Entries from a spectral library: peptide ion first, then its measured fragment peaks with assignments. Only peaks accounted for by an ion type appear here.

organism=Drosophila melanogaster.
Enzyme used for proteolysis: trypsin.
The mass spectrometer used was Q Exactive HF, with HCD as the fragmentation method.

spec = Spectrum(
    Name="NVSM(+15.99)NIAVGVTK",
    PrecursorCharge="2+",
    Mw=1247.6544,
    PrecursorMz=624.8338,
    masses=[129.1026,130.0858,147.1127,186.1238,197.0914,201.1234,214.1187,235.0747,248.1605,262.0848,299.1703,301.1487,347.2292,349.1161,404.2510,503.3171,574.3568,687.4412,801.4781,948.5172,971.5513,1035.5524],
    heights=[14,3,8,100,3,4,20,8,19,3,3,3,3,7,26,18,32,8,16,4,27,23],
    assignment=["y1-H2O","y1-NH3","y1","a2","b2-NH3","VT internal","b2","SM(+15.99) internal","y2","M(+15.99)N internal","NIA internal","b3","y3","SM(+15.99)N internal","y4","y5","y6","y7","y8","y9","y10-CH4SO","y10"]
)
Estimated confidence: very high

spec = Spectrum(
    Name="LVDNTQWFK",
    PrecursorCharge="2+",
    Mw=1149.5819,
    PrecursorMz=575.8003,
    masses=[84.0812,86.0970,101.0712,120.0811,129.1030,147.1129,185.1650,213.1593,294.1808,459.1833,480.2581,709.3651,823.4083,938.4368],
    heights=[7,100,7,9,9,12,74,12,8,6,31,6,7,31],
    assignment=["Imm-K-NH3","Imm-L/I","Imm-Q","Imm-F","y1-H2O","y1","a2","b2","y2","DNTQ internal","y3","y5","y6","y7"]
)
Estimated confidence: very high

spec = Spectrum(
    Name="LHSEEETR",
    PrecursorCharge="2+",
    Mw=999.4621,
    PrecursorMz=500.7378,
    masses=[74.0608,86.0971,110.0718,175.1192,223.1556,225.0988,251.1504,276.1665,338.1821,405.2075,435.1915,444.1967,491.7313,663.2956,732.3168,750.3268],
    heights=[12,16,47,21,30,8,77,32,6,6,33,59,9,15,6,100],
    assignment=["Imm-T","Imm-L/I","Imm-H","y1","a2","HS internal","b2","y2","b3","y3","y7-H2O²⁺","y7²⁺","precursor-H2O²⁺","y5","y6-H2O","y6"]
)
Estimated confidence: very high

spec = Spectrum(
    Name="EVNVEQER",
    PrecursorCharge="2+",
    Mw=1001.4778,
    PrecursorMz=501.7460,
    masses=[72.0815,84.0452,87.0560,101.0716,102.0556,175.1190,186.1245,201.1236,211.1077,214.1184,229.1190,304.1613,325.1509,343.1618,432.2181,543.2543,561.2626,660.3332,757.3523,774.3723],
    heights=[35,19,25,19,22,33,27,85,28,7,13,6,55,12,36,18,100,28,11,66],
    assignment=["Imm-V","Imm-E-H2O","Imm-N","Imm-Q","a1","y1","VN-CO internal","a2","b2-H2O","VN internal","b2","y2","b3-H2O","b3","y3","y4-H2O","y4","y5","y6-NH3","y6"]
)
Estimated confidence: very high